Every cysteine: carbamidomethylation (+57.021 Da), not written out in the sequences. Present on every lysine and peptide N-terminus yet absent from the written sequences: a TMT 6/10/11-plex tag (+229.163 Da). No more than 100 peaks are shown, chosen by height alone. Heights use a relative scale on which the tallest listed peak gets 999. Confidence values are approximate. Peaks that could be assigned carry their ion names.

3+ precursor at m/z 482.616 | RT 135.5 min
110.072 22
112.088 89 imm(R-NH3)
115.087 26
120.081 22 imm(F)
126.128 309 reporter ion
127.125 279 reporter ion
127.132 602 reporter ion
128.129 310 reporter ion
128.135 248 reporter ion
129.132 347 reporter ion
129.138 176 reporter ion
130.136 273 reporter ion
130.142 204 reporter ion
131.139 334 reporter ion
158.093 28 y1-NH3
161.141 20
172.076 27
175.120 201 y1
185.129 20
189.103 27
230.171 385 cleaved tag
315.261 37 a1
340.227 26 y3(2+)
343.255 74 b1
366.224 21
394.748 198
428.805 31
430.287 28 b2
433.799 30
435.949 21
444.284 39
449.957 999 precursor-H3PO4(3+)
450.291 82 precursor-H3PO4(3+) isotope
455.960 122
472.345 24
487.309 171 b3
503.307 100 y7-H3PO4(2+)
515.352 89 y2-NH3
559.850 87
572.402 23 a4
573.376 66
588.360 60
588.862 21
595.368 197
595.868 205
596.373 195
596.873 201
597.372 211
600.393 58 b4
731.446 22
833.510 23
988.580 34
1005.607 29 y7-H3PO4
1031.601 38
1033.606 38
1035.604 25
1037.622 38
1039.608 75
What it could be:
- LSGLS(+79.97)FKR (confidence 0.99)
PTMs: phosphorylation on S5
Calculated monoisotopic mass: 1444.8209 Da
Bonds covered: 6 of 7
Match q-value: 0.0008
Protein match: MARCKS-related protein (Marcksl1, P28667)
Protein positions: 100-107
Organism: Mus musculus
Order not fixed by the main ion series: F6-K7

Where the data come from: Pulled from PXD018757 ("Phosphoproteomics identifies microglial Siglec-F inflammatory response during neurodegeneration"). The sample originates from Mus musculus. Sample details: method: TMT labelled, phosphopeptide enrichment, LC-MS/MS. Proteins were proteolysed with trypsin. Fragmentation = HCD.